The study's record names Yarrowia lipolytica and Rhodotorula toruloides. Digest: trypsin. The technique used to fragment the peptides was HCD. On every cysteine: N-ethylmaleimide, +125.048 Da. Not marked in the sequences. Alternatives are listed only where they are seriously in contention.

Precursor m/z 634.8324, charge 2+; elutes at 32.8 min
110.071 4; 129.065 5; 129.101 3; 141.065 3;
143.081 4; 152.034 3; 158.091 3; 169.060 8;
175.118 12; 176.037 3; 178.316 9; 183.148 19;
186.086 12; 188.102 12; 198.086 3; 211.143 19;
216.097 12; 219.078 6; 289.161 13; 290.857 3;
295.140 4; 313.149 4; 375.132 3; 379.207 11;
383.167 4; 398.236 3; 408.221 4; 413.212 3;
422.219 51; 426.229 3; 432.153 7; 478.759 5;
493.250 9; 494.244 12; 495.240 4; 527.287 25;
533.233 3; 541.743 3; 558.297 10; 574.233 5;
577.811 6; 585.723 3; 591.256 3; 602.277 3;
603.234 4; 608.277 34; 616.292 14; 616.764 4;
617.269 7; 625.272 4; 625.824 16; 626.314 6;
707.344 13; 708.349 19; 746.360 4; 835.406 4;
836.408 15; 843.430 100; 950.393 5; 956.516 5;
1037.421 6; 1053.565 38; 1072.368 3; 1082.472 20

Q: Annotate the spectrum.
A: y1-NH3 (158.09), y1 (175.12), internal PL-CO (183.15), a2 (188.10), b2-H2O (198.09), internal PL (211.14), b2 (216.10), b3-H2O (295.14), b3 (313.15), a4 (398.24), b4-H2O (408.22), y8-H2O++ (413.21), y8++ (422.22), b4 (426.23), y9++ (478.76), y10++ (527.29), y5 (558.30), y11++ (577.81), p-H2O++ (625.82), p-NH3++ (626.31), y8 (843.43), y9 (956.52), y10 (1053.57)

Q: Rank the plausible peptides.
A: NTPLPSTPSAQR
Reliability: very strong, 99%
Next best: none